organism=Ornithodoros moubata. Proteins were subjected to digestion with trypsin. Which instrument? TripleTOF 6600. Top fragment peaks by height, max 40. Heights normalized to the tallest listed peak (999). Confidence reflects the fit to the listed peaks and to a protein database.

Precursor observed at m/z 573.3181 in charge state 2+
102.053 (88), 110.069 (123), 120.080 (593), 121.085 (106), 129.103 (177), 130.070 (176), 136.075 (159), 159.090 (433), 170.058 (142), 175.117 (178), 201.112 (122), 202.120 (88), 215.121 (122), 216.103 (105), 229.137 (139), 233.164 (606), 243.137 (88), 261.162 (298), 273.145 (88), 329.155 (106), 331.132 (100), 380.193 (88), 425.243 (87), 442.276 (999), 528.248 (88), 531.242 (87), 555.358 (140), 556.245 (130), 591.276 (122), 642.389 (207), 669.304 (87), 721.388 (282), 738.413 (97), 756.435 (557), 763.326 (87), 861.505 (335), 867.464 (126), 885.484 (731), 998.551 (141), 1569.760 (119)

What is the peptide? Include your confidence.
FLENSIPGIR (firm, 99%)

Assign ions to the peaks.
ion	m/z
imm E	102.05
imm F	120.08
imm F M+1	121.09
y1	175.12
a2	233.16
b2	261.16
y4-NH3	425.24
y4	442.28
y5	555.36
b5	591.28
y6	642.39
y7-H2O	738.41
y7	756.44
y8-H2O	867.46
y8	885.48
y9	998.55

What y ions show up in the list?
y1, y4, y5, y6, y7, y8 and y9.